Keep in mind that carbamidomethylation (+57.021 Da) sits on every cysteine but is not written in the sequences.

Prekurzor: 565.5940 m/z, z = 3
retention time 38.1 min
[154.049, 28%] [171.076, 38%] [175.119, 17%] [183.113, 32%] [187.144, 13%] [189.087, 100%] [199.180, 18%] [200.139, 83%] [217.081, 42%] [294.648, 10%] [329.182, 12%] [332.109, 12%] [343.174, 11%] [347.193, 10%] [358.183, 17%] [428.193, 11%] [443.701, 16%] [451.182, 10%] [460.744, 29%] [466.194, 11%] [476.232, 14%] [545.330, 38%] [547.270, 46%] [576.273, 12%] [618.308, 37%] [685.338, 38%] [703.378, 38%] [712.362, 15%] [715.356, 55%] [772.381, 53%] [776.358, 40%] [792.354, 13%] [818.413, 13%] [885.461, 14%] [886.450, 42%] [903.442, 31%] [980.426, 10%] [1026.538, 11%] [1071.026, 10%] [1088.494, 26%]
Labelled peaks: 347.193 [y3], 476.232 [y4], 547.270 [y5], 618.308 [y6], 715.356 [y7], 358.183 [y7²⁺], 772.381 [y8], 1088.494 [y11], 217.081 [b2], 332.109 [b3], 792.354 [b7], 980.426 [b9], 200.139 [y2-H2O], 329.182 [y3-H2O], 443.701 [y9-NH3²⁺], 189.087 [a2]
Potential peptides: {"SEDFKGQMGPAAEEAK": 0.99}
Modifications: none
Elemental formula: C71H111N19O27S
Mass error: -0.9 ppm
Precursor neutral mass: 1693.760 Da
Peptide ends: one end was not made by the enzyme

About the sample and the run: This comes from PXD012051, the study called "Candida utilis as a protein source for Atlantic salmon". This one is from Salmo salar. Sample conditions: material: blood plasma. Digestion of the proteins employed trypsin. Instrument used: Q Exactive.